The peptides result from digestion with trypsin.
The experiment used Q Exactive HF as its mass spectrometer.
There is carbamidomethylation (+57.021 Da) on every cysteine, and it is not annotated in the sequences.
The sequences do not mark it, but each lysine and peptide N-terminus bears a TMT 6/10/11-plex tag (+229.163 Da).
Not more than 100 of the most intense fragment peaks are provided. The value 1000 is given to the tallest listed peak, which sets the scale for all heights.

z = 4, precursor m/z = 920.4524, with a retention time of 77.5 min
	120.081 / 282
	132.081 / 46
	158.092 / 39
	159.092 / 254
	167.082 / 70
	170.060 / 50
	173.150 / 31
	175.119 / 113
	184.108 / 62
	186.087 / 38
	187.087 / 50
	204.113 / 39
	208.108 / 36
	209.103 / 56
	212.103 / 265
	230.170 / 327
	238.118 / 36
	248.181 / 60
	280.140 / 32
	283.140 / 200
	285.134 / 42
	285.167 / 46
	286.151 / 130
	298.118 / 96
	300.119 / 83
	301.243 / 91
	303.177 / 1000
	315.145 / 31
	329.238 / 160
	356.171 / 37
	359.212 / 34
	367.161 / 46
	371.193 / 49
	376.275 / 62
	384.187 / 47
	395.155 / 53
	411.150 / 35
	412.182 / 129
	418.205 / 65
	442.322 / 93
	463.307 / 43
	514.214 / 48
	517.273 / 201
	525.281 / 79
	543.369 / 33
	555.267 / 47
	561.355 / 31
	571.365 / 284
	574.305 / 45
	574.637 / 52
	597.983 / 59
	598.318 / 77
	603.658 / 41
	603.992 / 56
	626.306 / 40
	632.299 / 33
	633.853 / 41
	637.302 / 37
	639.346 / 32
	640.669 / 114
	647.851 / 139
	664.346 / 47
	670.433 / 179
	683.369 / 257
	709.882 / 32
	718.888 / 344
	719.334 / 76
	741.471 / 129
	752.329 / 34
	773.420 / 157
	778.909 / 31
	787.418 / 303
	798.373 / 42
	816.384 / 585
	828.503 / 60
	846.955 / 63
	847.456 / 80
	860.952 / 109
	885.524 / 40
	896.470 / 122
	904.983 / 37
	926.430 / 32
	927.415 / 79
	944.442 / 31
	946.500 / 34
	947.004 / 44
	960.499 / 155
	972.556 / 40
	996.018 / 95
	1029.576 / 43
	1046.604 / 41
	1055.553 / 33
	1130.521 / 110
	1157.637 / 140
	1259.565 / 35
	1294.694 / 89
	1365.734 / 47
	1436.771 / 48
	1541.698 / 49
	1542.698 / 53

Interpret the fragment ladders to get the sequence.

The neutral mass is 3677.780 Da for the 4+ precursor at m/z 920.4524.

y-ion series, C-terminus onward, starting at 19.018 (water plus a proton):
y1 175.119: +156.101 = R
y2 303.177: +128.058 = Q
y3 418.205: +115.028 = D
y4 517.273: +99.068 = V
y5 632.299: +115.026 = D
y6 719.334: +87.035 = S
y7 816.384: +97.050 = P
y8 944.442: +128.058 = Q
y9 1130.521: +186.079 = W
y10 1259.565: +129.044 = E
y(n) 1541.698: +282.133 = an unread stretch
Remainder from the last y ion to MH+: 2137.09 = an unread stretch

b ladder, read from the N-terminal end, beginning with a proton (1.007):
b1 329.238: +328.231 = V with the terminal +229.16
b2 442.322: +113.084 = L/I
b3 571.365: +129.043 = E
b4 670.433: +99.068 = V
b5 741.471: +71.038 = A
b6 828.503: +87.032 = S
b7 885.524: +57.021 = G
b8 972.556: +87.032 = S
b9 1029.576: +57.020 = G
b10 1157.637: +128.061 = Q
b11 1294.694: +137.057 = H
b12 1365.734: +71.040 = A
b13 1436.771: +71.037 = A

From b 1436.771, y 1541.698 and the neutral mass: 701.33 = an unread stretch

Reading, N- to C-terminus: VLEVASGSGQHAA(701.33 Da)(282.133 Da)EWQPSDVDQR (unresolved stretches are given as masses). L stands for leucine or isoleucine, which have the same mass.

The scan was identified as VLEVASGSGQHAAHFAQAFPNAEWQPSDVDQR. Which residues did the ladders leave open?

HFAQAF accounts for the 701.33 gap (calc. 701.329).
PNA accounts for the 282.133 gap (calc. 282.133).
Its calculated mass is 3677.781 Da, and the precursor gives 3677.780.

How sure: almost certain
Annotation:
120.081	imm(F)
158.092	y(1)-NH3
159.092	imm(W)
175.119	y(1)
184.108	internal-PN-CO
186.087	internal-GQ
209.103	internal-HA
212.103	internal-PN
230.170	cleaved tag
280.140	internal-HAA
283.140	internal-PNA
285.134	internal-HF
285.167	y(2)-H2O
286.151	y(2)-NH3
300.119	internal-PSD
301.243	a(1)
303.177	y(2)
315.145	internal-WQ
329.238	b(1)
356.171	internal-AHF
412.182	internal-PNAE
418.205	y(3)
442.322	b(2)
514.214	internal-PSDVD
517.273	y(4)
525.281	b(14) 3+
543.369	a(3)
571.365	b(3)
574.305	b(15) 3+
574.637	b(15) 3+ isotope
597.983	b(16) 3+
598.318	b(16) 3+ isotope
632.299	y(5)
640.669	b(17) 3+
647.851	b(11) 2+
664.346	b(18) 3+
670.433	b(4)
683.369	b(12) 2+
709.882	b(13)-H2O 2+
718.888	b(13) 2+
719.334	y(6)
741.471	b(5)
778.909	b(14)-NH3 2+
787.418	b(14) 2+
798.373	y(7)-H2O
816.384	y(7)
828.503	b(6)
860.952	b(15) 2+
885.524	b(7)
896.470	b(16) 2+
926.430	y(8)-H2O
927.415	y(8)-NH3
944.442	y(8)
960.499	b(17) 2+
972.556	b(8)
996.018	b(18) 2+
1029.576	b(9)
1130.521	y(9)
1157.637	b(10)
1259.565	y(10)
1294.694	b(11)
1365.734	b(12)
1436.771	b(13)
1541.698	y(13)
1542.698	y(13) isotope